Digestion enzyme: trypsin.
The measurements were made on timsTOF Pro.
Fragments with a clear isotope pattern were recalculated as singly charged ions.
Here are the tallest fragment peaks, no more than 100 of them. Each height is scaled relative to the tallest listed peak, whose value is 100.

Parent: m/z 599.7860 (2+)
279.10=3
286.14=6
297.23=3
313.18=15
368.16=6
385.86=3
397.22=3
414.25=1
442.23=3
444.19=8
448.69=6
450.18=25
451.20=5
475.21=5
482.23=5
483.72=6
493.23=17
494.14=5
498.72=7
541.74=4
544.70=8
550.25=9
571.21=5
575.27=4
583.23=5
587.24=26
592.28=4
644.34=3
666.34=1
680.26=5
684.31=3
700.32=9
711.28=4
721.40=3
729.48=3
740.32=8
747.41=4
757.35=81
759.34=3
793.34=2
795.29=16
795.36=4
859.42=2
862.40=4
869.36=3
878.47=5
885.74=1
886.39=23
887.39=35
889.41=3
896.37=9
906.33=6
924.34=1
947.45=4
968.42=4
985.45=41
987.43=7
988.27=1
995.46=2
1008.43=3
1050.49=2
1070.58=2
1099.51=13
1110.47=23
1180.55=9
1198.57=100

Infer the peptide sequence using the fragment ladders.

The precursor, m/z 599.7860 with charge state 2+, has neutral mass 1197.557 Da.

y ladder, starting at 19.018 for water plus a proton, read from the C-terminus:
y 450.18: +431.16 = a gap that this step does not resolve
y 587.24: +137.06 = H
y 700.32: +113.08 = L/I
y 757.35: +57.03 = G
y 886.39: +129.04 = E
y 985.45: +99.06 = V
y 1099.51: +114.06 = N
How far from the last y ion to MH+? 99.05 = V

Stepping through the b ions from the N-terminus, beginning from a proton (1.007):
b 313.18: +312.17 = a gap that this step does not resolve
b 442.23: +129.05 = E

Result: VNVEGLH(431.16 Da), incomplete where a mass is shown. L stands for leucine or isoleucine, which have the same mass.

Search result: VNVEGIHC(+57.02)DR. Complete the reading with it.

431.16 = C(+57.02)DR (calculated 431.159)
Calculated mass 1197.556 Da; observed 1197.557 Da.

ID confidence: near certain, 99%
Explained peaks:
1198.57: p
757.35: y6
985.45: y8
587.24: y4
450.18: y3
886.39: y7
493.23: y8++
313.18: b3
1099.51: y9
550.25: y9++
700.32: y5
740.32: y6-NH3
286.14: VEG internal
482.23: b5-NH3
541.74: y9-NH3++
968.42: y8-NH3
442.23: b4
869.36: y7-NH3